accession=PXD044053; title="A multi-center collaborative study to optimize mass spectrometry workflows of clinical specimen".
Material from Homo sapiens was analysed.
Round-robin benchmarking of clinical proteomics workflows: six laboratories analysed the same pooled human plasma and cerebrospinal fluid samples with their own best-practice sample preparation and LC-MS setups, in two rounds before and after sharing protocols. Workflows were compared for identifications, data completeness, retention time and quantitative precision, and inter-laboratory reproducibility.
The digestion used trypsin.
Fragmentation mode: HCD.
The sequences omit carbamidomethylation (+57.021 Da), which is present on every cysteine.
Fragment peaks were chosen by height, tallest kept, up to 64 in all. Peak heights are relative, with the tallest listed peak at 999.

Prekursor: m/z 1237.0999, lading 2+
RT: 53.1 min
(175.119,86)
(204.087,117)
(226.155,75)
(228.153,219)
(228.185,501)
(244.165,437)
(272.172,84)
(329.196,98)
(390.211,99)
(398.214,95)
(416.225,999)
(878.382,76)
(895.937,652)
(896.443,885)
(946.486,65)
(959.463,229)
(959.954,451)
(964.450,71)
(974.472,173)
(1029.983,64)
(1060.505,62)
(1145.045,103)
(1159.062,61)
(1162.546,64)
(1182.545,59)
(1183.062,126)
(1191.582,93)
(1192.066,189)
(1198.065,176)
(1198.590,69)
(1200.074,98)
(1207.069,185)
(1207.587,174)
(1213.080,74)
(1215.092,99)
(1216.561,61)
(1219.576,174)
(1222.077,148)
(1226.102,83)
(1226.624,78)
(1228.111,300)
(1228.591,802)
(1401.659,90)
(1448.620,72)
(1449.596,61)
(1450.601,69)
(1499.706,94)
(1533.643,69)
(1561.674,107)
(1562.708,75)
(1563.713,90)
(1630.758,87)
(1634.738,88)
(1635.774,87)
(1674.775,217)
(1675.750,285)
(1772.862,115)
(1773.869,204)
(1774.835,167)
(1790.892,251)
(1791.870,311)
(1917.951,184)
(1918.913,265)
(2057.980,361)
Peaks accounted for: 175.119 y1 +R, 272.172 y2 +P, 329.196 y3 +G, 416.225 y4 +S, 964.450 y9, 1499.706 y14, 1145.045 y21^2+, 974.472 b9, 1182.545 b11 +HA, 2057.980 b19, 398.214 y4-H2O, 1228.111 precursor-H2O^2+, 1228.591 precursor-NH3^2+
Assignment: ALGISPFHEHAEVVFTANDSGPR plus a sodium ion in place of a proton (+21.982 Da), site not determined - 0.40
Observed mass: 2472.185 Da